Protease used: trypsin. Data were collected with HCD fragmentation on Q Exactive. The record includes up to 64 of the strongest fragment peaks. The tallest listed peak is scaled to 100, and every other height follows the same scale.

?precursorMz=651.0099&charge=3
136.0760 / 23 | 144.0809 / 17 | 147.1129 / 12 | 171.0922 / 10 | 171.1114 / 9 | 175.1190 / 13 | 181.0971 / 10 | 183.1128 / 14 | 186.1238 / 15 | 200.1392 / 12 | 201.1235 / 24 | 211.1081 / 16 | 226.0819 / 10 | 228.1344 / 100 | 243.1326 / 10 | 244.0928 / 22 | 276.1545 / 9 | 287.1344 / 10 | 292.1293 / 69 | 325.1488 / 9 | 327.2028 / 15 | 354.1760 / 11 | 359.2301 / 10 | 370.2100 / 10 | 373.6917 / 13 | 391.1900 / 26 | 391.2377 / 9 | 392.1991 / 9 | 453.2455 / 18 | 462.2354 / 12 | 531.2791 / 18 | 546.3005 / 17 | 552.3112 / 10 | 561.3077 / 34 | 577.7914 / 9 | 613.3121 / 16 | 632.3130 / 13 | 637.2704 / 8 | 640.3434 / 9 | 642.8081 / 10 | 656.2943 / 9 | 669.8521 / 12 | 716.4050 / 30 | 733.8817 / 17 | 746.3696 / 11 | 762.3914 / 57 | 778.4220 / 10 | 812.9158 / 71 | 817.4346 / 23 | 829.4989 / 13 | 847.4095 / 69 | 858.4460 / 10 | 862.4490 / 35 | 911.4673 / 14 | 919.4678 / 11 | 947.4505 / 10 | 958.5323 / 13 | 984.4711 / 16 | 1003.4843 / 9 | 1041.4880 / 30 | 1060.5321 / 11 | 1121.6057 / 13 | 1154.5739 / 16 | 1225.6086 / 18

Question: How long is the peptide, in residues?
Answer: It contains 20 residues.

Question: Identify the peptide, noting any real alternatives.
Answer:
1. INVTGGAIALGHPIGC[Carbamidomethyl]SGTR 99%

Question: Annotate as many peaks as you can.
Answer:
  175.1190 y1
  637.2704 y6
  847.4095 y8
  984.4711 y9
  1041.4880 y10
  1154.5739 y11
  577.7914 y11 2+
  1225.6086 y12
  613.3121 y12 2+
  669.8521 y13 2+
  733.8817 y15 2+
  762.3914 y16 2+
  812.9158 y17 2+
  862.4490 y18 2+
  919.4678 y19 2+
  228.1344 b2
  327.2028 b3
  211.1081 b2-NH3
  200.1392 a2
  171.1114 internal LG
  183.1128 internal VT-H2O
  201.1235 internal VT
  287.1344 internal TGGA

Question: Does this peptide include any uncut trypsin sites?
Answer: It has none.

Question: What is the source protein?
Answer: Acetyl-CoA acetyltransferase (PSYICH_LOCUS11984, A0A9P0D4J6), residues 334 to 353.

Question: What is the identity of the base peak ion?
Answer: m/z: 228.1344 | Ion: b2 | Description: the first 2 residues (IN), charge 1+